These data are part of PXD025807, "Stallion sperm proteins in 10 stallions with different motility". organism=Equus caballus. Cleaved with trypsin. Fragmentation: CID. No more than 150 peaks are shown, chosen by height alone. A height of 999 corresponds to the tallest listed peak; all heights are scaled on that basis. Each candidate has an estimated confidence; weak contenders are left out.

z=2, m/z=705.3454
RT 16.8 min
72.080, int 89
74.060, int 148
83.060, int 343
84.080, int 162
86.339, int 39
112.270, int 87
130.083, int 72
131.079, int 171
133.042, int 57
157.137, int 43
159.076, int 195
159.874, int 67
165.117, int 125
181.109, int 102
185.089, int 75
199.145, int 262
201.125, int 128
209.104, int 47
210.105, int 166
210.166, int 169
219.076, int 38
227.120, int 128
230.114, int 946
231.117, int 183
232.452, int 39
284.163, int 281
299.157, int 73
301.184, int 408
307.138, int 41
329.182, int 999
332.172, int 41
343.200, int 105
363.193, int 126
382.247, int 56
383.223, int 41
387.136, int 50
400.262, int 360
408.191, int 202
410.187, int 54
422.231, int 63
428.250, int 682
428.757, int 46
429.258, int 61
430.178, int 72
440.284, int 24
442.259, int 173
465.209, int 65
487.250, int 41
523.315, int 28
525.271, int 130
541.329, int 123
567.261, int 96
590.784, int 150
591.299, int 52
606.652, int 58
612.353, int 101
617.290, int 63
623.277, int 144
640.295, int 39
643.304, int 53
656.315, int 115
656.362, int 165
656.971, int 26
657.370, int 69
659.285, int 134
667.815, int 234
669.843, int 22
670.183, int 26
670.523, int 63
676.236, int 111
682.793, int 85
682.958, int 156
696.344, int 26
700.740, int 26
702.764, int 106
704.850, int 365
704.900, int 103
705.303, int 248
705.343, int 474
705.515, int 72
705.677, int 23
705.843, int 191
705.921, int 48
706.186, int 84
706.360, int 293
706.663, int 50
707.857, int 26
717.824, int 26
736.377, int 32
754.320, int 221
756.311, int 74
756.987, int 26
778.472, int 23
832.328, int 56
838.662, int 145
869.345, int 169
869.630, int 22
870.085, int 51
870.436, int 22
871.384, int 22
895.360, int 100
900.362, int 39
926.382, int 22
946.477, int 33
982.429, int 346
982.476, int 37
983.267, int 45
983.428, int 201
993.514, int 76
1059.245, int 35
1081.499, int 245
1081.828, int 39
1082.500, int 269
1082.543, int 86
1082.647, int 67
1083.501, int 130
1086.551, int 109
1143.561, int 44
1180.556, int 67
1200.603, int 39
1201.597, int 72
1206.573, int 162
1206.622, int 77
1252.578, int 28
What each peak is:
m/z 307.138: y2 +C[Carbamidomethyl]K
m/z 408.191: y3 +T
m/z 465.209: y4 +G
m/z 623.277: y6 +GT
m/z 754.320: y7 +M
m/z 869.345: y8 +D
m/z 982.429: y9 +I
m/z 1081.499: y10 +V
m/z 1180.556: y11 +V
m/z 590.784: y11 2+
m/z 159.076: b2 +TG
m/z 230.114: b3 +A
m/z 329.182: b4 +V
m/z 428.250: b5 +V
m/z 541.329: b6 +I
m/z 656.362: b7 +D
m/z 130.083: y1-NH3
m/z 617.290: y12-H2O 2+
m/z 523.315: b6-H2O
m/z 74.060: a1
m/z 131.079: a2
m/z 301.184: a4
m/z 696.344: precursor-H2O 2+
m/z 705.343: precursor 2+
m/z 199.145: int. VV
m/z 72.080: V immonium
m/z 84.080: K-NH3 immonium
m/z 133.042: C(cam) immonium
m/z 231.117: b3 13C
m/z 657.370: b7 13C
m/z 705.843: precursor 2+ 13C
m/z 983.428: y9 13C
m/z 1082.500: y10 13C
m/z 1083.501: y10 13C2
Rank 1: TGAVVIDMGTGTC[Carbamidomethyl]K (confident, 99%)
Formula: C57H100N16O21S2
Theoretical neutral mass: 1408.6690 Da
Precursor error: +5.1 ppm
Share of listed intensity explained: 50%
Backbone bonds with an ion: 10 of 13
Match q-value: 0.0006
Protein's organism: Equus caballus
Precursor neutral mass: 1408.676 Da
Residues whose order the peaks leave open: T1-G2, G9-T10, C13-K14